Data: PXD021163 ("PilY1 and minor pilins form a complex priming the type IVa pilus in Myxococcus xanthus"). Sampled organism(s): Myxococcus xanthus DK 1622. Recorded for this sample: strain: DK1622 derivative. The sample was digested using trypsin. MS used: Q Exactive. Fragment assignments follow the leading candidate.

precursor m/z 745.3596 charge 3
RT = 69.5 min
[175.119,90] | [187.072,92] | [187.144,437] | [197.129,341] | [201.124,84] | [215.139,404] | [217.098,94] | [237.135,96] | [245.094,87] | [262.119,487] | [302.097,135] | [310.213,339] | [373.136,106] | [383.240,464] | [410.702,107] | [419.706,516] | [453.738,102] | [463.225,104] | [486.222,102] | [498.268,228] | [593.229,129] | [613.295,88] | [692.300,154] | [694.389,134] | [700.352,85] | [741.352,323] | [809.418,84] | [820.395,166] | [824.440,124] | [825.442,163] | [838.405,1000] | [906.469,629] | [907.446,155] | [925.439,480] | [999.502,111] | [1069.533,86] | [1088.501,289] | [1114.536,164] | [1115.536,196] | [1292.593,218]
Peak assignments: 383.240 -> y3 +HVK, 498.268 -> y4 +D, 613.295 -> y5 +D, 741.352 -> y7 +GA, 838.405 -> y8 +P, 419.706 -> y8^2, 925.439 -> y9 +S, 463.225 -> y9^2, 1088.501 -> y10 +Y, 1292.593 -> y12 +GF, 215.139 -> b2 +IT, 700.352 -> b7, 999.502 -> b10 +LEG, 820.395 -> y8-H2O, 410.702 -> y8-H2O^2, 197.129 -> b2-H2O, 310.213 -> b3-H2O, 187.144 -> a2, 187.072 -> internal GE, 237.135 -> internal HV, 302.097 -> internal GED, 373.136 -> internal AGED, 593.229 -> internal PGADDH
Peptide matches:
  ITLAGEDLEGFYSPGADDHVK	99%
Modified residues: none | Precursor error: +1.4 ppm | Cleavages seen: 11 of 20 | Protein: Iron-chelator utilization protein (MXAN_3639, Q1D697) | Residues whose order the peaks leave open: I1-T2, L3-D7, L8-E9, G15-A16, H19-K21